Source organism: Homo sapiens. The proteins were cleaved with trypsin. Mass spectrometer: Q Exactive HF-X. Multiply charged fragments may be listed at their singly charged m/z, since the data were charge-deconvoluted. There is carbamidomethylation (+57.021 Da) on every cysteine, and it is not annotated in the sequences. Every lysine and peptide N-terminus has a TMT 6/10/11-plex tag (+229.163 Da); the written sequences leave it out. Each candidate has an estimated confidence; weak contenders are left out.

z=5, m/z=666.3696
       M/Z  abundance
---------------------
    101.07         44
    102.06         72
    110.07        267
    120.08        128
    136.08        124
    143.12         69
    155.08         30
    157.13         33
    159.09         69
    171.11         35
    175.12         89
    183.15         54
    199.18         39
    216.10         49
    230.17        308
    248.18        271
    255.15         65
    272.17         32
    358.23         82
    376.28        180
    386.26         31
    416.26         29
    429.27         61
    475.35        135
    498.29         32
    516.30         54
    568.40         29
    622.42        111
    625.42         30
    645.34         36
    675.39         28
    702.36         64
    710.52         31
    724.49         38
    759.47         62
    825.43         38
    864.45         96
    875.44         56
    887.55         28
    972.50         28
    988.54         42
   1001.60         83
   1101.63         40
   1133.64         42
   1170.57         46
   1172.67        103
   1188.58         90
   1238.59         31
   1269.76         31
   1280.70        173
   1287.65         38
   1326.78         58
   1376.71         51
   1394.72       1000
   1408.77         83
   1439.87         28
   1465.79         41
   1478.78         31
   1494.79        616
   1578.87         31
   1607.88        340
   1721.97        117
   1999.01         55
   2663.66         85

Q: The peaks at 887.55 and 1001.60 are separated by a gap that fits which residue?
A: Peak-to-peak difference 114.05; matches asparagine (N), residue mass 114.04.

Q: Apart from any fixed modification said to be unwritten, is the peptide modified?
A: No, nothing to report.

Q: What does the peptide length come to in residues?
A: Number of residues: 24.

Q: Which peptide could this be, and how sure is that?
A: HKYNYDDVLLLSQFIRPHGGMLPR
Confidence: confident
Runners-up: none

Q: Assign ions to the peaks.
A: b7 1394.72, whole tag 230.17, Imm-H 110.07, y11 1280.70, Imm-F 120.08, Imm-Y 136.08, y15 1721.97, y8 864.45, y1 175.12, y12 1408.77, b4 1001.60, y2-NH3 255.15, y4 516.30, b7-H2O 1376.71, Imm-Q 101.07, y10 1133.64, b2 724.49, y2 272.17, y4-H2O 498.29, y13-NH3 1478.78, b3 887.55